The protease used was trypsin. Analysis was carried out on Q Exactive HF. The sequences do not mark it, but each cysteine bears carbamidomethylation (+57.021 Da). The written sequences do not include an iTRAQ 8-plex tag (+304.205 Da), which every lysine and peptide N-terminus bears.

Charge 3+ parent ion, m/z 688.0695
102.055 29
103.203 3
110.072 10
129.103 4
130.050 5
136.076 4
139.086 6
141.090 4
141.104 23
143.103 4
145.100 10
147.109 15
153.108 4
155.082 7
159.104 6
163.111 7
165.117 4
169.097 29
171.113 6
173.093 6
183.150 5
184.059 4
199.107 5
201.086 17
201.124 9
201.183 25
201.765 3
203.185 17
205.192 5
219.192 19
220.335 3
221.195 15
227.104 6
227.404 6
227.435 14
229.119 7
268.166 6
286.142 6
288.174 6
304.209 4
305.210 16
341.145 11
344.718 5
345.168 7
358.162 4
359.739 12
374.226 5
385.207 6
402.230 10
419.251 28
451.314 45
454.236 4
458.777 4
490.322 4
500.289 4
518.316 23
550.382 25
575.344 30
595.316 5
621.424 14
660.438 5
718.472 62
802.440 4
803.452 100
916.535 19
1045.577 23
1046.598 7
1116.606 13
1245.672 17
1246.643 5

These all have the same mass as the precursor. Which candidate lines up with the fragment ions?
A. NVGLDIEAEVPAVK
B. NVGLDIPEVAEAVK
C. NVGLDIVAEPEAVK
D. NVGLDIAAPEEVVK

It is A, NVGLDIEAEVPAVK. Matched b and y fragment ions: 13 for A, 8 for B, 8 for C and 7 for D.

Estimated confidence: 0.99
Annotated peaks: 451.314 (y(1)); 550.382 (y(2)); 621.424 (y(3)); 718.472 (y(4)); 359.739 (y(4)++); 419.251 (b(1)); 518.316 (b(2)); 575.344 (b(3)); 803.452 (b(5)); 916.535 (b(6)); 1045.577 (b(7)); 1116.606 (b(8)); 1245.672 (b(9)); 490.322 (a(2)); 169.097 (internal PA); 171.113 (internal GL); 173.093 (internal EA-CO); 201.086 (internal EA); 268.166 (internal VPA); 385.207 (internal VGLD); 102.055 (immonium E); 305.210 (tag ion)